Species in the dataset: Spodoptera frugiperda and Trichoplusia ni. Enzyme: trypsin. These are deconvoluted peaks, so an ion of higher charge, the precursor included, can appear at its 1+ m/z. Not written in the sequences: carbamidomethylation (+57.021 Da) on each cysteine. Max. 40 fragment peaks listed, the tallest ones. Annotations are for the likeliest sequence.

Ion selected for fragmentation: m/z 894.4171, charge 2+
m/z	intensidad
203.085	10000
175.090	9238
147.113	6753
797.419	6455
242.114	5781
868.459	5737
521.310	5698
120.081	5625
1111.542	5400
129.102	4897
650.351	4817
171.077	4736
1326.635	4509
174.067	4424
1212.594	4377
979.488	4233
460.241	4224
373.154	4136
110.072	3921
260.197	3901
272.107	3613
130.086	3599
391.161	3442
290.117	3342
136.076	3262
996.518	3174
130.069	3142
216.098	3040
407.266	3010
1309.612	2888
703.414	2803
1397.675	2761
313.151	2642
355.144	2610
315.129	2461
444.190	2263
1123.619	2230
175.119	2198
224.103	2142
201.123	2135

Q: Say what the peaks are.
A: y1 +K = 147.113; y2 +L = 260.197; y3 +F = 407.266; y4 +N = 521.310; y5 +E = 650.351; y6 +F = 797.419; y7 +A = 868.459; y8 +Q = 996.518; y9 +D = 1111.542; y10 +T = 1212.594; y11 +N = 1326.635; y12 +A = 1397.675; b2 +MA = 203.085; b3 +S = 290.117; b4 +T = 391.161; y1-H2O = 129.102; y1-NH3 = 130.086; y8-NH3 = 979.488; y11-NH3 = 1309.612; b3-H2O = 272.107; b4-H2O = 373.154; b5-H2O = 444.190; a2 = 175.090; int(NT) = 216.098; int(DQA) = 315.129; Imm-F = 120.081

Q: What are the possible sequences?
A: MASTANTDQAFENFLK
How sure: 0.99

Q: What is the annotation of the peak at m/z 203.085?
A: The signal at m/z 203.085 corresponds to b2, namely the first 2 residues (MA), charge 1+.

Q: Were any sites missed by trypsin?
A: It has none.